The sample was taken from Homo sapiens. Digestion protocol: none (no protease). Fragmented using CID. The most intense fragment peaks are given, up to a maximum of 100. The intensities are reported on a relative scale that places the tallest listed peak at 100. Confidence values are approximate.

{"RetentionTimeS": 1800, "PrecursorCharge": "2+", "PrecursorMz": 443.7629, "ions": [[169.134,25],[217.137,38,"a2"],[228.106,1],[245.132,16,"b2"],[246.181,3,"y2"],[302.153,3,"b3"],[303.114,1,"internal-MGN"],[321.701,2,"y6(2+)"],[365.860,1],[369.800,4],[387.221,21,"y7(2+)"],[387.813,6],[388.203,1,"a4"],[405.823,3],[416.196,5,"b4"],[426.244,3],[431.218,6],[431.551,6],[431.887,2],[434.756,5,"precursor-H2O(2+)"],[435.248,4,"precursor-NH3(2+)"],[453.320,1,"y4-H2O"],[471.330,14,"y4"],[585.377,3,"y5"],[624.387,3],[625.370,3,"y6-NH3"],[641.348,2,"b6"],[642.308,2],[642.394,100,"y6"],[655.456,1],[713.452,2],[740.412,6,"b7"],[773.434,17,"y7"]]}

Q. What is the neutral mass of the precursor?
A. Neutral mass: 885.511 Da; formula: (m/z − 1.00728) × 2.

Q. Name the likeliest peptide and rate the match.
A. IMGNPKVK
ID confidence: near certain, 99%
Alternatives: none found

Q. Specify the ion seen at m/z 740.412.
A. m/z 740.412: b7, the first 7 residues (IMGNPKV), charge 1+.

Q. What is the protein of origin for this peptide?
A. Hemoglobin subunit gamma-2 (HBG2, P69892), residues 55 to 62 (not unique: other genes encoding it, 1).

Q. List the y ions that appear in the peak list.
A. y2, y4, y5, y6 and y7.